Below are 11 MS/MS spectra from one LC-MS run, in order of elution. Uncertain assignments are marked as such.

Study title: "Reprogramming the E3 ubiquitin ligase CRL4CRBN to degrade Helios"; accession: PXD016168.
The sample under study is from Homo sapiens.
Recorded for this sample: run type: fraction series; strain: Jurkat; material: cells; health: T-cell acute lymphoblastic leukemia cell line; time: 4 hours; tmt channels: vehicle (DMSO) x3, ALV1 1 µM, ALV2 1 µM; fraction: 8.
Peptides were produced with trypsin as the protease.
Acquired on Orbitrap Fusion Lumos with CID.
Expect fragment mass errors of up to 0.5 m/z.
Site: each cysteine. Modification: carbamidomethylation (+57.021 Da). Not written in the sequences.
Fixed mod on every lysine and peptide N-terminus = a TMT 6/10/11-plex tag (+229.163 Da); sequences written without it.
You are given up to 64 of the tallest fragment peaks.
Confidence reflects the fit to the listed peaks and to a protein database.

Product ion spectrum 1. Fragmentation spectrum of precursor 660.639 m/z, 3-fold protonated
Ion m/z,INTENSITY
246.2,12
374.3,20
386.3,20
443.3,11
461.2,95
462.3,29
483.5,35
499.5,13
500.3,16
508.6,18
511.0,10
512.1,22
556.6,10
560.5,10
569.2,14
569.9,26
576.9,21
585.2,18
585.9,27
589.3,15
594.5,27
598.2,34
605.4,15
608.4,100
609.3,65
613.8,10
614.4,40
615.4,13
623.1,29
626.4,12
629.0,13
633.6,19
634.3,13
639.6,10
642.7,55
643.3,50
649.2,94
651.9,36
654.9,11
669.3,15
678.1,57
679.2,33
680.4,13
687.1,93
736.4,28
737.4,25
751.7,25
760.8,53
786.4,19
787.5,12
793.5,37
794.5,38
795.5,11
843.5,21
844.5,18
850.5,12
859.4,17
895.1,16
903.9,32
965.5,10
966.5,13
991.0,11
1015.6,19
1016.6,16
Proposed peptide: none found

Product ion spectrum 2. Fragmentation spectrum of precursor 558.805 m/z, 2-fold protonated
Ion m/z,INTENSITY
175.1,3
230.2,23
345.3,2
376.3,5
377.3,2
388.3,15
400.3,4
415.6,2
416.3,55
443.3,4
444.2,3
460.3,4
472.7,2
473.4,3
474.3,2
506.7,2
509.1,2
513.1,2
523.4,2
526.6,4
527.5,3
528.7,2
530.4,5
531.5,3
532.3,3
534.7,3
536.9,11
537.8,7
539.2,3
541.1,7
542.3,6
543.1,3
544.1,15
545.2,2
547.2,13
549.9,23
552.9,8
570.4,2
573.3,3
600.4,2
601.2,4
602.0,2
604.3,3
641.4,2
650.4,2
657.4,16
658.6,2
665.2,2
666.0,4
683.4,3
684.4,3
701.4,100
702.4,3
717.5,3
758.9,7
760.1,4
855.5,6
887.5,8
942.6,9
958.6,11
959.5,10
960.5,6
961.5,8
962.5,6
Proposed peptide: WPGSPTSR, 0.85; another sequence or form, 0.15
Calculated mass: 1115.5926 Da | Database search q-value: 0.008
What each peak is:
* 701.4 = y7
* 416.3 = b1
* 549.9 = precursor-H2O²⁺
* 657.4 = b4
* 388.3 = a1
* 547.2 = y5
* 942.6 = b7
* 855.5 = b6
* 530.4 = y5-NH3
* 443.3 = y4-NH3
* 460.3 = y4
* 175.1 = y1
* 702.4 = y7 iso1
* 683.4 = y7-H2O
* 604.3 = y6
* 345.3 = y3-H2O
* 658.6 = b4 iso1
* 570.4 = b3

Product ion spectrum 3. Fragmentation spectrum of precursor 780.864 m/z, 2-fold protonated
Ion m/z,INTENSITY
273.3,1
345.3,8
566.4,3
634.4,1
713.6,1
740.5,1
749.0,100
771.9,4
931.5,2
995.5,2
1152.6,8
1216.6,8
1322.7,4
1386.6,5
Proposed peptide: DPM(ox)YNEYLDR, 0.90
Calculated mass: 1559.7129 Da | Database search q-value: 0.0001
What each peak is:
* 345.3 = b1
* 1216.6 = y9
* 1386.6 = b9
* 771.9 = precursor-H2O²⁺
* 566.4 = y4
* 995.5 = b6
* 273.3 = y2-NH3

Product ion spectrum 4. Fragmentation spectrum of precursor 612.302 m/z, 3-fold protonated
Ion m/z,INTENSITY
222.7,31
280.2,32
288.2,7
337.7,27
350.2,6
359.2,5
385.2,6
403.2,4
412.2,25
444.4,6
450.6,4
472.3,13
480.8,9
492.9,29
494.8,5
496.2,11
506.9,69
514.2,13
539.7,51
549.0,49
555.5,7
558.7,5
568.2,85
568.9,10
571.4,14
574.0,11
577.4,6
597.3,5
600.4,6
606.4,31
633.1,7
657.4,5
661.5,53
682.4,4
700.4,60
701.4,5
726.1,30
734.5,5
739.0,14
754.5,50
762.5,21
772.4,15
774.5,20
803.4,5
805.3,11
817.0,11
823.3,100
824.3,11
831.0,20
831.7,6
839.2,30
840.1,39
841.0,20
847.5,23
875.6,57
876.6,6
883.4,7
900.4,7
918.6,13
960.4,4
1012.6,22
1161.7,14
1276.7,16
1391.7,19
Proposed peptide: SLFGQLHPPDEGHGD, 0.99
Calculated mass: 1833.8849 Da | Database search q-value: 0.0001
What each peak is:
* 823.3 = y8
* 568.2 = b14³⁺
* 506.9 = b7²⁺
* 875.6 = b6
* 661.5 = b10²⁺
* 754.5 = b12²⁺
* 549.0 = b13³⁺
* 606.4 = precursor-H2O³⁺
* 726.1 = b11²⁺
* 412.2 = y8²⁺ or b2-H2O
* 847.5 = a6
* 1012.6 = b7
* 762.5 = b5
* 514.2 = y5
* 496.2 = y5-H2O
* 805.3 = y8-H2O
* 824.3 = y8 iso1
* 480.8 = y9²⁺
* 555.5 = b8²⁺
* 876.6 = b6 iso1
* 577.4 = b3
* 385.2 = y4
* 734.5 = a5
* 403.2 = y8-H2O²⁺
* 960.4 = y9

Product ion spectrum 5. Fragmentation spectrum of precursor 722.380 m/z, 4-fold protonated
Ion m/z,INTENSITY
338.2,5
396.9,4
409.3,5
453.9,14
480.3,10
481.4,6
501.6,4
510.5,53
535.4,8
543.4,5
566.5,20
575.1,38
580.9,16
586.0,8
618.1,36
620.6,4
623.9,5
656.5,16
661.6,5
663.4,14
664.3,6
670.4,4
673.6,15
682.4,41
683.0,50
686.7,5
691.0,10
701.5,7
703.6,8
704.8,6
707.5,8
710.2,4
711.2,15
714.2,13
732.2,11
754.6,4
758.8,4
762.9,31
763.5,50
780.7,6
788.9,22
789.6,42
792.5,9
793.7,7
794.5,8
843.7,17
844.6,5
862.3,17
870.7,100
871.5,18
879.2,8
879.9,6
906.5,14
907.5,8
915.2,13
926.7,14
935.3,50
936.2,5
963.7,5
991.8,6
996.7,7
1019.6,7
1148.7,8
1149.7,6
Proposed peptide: unidentified

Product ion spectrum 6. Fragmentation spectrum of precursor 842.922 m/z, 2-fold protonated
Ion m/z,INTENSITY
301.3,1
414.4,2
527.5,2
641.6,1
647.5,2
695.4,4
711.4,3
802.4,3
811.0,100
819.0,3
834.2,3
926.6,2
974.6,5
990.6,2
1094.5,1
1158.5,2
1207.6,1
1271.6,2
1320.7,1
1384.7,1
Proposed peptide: ALINSM(ox)DQNMFR, 0.45; ALINSMDQNM(ox)FR, 0.45
The peaks do not settle the modification site.
What each peak is for the first candidate:
* 695.4 = y5
* 834.2 = precursor-H2O²⁺
* 711.4 = b5-NH3
* 990.6 = b7
* 1158.5 = y9
* 414.4 = b2
* 527.5 = b3
* 1271.6 = y10
* 641.6 = b4
* 1384.7 = y11
* 301.3 = b1

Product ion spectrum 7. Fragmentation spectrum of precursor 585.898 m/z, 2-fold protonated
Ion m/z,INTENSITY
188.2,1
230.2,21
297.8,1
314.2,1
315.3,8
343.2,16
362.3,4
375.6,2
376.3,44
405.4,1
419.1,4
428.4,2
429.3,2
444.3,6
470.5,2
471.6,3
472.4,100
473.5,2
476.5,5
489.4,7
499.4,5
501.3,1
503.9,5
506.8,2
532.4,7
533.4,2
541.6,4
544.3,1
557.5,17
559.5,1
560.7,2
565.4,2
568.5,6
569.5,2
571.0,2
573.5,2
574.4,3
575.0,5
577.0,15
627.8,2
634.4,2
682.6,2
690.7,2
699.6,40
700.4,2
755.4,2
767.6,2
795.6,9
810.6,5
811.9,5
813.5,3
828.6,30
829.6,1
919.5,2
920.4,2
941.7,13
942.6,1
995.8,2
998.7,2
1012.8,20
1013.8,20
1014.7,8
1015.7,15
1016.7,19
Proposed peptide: not identified

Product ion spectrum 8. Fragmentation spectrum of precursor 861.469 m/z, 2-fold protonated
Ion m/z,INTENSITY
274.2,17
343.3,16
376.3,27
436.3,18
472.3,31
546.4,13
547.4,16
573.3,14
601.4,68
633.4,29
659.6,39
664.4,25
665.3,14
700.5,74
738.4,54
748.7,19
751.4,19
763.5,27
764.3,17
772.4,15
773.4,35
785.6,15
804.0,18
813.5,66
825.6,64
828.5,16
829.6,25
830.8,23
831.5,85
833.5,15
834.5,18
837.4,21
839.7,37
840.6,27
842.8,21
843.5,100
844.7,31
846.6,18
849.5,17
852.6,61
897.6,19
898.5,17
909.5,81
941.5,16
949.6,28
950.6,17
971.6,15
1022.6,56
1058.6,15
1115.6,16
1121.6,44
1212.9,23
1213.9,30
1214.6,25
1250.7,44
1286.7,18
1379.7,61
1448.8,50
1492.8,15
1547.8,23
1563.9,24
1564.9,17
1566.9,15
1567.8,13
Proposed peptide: IEEVIGTGSFGEVR, 0.98
Calculated mass: 1720.9199 Da | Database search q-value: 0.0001
What each peak is:
* 909.5 = y9
* 700.5 = b4
* 601.4 = b3
* 813.5 = b5
* 1379.7 = y13
* 1022.6 = y10
* 1448.8 = b12
* 1250.7 = y12
* 1121.6 = y11
* 472.3 = b2
* 376.3 = y7²⁺
* 1547.8 = b13
* 751.4 = y7
* 834.5 = y8-H2O
* 274.2 = y2
* 343.3 = b1
* 1115.6 = b9
* 971.6 = b7
* 785.6 = a5
* 573.3 = a3

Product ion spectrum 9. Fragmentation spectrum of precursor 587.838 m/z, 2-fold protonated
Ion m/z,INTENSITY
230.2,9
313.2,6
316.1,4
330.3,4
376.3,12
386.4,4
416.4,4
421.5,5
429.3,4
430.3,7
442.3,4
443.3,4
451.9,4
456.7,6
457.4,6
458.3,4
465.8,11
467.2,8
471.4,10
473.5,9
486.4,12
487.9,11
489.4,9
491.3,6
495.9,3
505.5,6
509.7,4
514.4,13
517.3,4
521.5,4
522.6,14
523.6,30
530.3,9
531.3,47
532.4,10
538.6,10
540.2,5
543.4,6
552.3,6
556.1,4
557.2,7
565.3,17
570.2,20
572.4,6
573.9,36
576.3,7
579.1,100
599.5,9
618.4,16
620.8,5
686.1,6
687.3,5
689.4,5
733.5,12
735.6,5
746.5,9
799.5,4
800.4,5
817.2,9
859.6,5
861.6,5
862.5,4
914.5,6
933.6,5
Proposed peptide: no confident match

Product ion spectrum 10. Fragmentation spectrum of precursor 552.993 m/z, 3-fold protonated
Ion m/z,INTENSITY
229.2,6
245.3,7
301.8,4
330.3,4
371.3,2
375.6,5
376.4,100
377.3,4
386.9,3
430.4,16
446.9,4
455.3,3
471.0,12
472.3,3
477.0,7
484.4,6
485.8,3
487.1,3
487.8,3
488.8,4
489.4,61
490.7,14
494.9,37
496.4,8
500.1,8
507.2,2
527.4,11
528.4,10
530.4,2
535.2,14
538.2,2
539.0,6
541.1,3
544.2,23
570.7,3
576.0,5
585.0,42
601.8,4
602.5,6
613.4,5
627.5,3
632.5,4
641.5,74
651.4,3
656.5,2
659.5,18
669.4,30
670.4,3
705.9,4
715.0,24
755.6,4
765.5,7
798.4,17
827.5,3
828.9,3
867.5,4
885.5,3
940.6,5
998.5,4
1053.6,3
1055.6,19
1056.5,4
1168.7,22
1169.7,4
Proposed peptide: FIESAYDIIK, 0.99
Calculated mass: 1655.9540 Da | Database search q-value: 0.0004
What each peak is:
* 376.4 = y1
* 489.4 = y2
* 585.0 = b8²⁺
* 1168.7 = b8
* 1055.6 = b7
* 471.0 = b6²⁺
* 245.3 = y2²⁺
* 602.5 = y3
* 940.6 = b6
* 301.8 = y3²⁺
* 1169.7 = b8 iso1
* 1056.5 = b7 iso1

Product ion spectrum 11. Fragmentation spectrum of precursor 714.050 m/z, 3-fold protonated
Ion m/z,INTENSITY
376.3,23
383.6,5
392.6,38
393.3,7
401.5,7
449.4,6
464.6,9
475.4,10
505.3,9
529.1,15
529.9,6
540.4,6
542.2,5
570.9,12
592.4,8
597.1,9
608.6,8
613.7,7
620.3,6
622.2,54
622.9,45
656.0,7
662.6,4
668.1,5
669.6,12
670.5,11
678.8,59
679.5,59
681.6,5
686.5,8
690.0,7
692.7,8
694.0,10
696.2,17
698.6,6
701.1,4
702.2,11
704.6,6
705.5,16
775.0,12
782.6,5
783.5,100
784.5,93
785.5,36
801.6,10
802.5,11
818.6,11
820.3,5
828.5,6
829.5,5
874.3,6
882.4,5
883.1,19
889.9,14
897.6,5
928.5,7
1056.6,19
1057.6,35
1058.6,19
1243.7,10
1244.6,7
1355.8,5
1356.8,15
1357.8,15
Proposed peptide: no peptide assigned